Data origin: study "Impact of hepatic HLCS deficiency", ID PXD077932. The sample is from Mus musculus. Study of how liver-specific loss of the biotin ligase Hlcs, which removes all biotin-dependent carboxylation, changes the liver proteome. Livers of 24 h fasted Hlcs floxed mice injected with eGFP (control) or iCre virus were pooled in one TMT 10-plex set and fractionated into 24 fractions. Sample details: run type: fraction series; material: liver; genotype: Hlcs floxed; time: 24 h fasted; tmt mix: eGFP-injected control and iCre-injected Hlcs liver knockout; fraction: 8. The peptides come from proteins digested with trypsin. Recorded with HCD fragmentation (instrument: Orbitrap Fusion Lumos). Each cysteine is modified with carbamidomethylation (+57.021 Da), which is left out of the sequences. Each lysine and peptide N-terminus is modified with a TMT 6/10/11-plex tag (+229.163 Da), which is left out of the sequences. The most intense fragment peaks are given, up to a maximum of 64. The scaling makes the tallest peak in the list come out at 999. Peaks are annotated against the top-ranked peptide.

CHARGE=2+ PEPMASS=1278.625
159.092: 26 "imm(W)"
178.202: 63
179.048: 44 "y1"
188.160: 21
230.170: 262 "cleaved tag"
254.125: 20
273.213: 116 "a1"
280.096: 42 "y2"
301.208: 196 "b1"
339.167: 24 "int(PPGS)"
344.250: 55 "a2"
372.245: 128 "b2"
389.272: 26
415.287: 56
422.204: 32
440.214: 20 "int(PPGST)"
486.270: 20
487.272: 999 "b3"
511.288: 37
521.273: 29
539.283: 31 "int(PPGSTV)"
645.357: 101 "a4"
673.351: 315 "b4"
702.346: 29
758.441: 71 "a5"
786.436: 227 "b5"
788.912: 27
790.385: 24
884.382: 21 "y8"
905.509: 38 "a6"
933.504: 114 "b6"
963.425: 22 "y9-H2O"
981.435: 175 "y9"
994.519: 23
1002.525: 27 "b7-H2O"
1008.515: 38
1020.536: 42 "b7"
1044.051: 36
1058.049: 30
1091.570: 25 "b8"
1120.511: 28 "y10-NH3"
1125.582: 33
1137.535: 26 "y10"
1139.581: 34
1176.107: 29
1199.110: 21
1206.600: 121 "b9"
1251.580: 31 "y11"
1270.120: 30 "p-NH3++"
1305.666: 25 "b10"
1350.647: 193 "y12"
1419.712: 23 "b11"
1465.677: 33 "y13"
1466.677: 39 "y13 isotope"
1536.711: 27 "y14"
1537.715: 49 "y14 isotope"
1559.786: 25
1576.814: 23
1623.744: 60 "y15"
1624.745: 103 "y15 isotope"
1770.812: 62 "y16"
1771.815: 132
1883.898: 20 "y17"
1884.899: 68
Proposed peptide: AADWLFSADVNRPPGSTVYTC
ID confidence: 0.99
Modified residues: only the fixed ones
Formula: C111[13C]4H171N28[15N]O35S
Theoretical neutral mass: 2555.2318 Da
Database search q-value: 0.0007
Protein match: Sarcosine dehydrogenase, mitochondrial (Sardh, Q99LB7)
Position in protein: 590-610
Precursor neutral mass: 2555.235 Da
Cleavage: one end was not made by the enzyme
Residues the ladder does not order: P14-Y19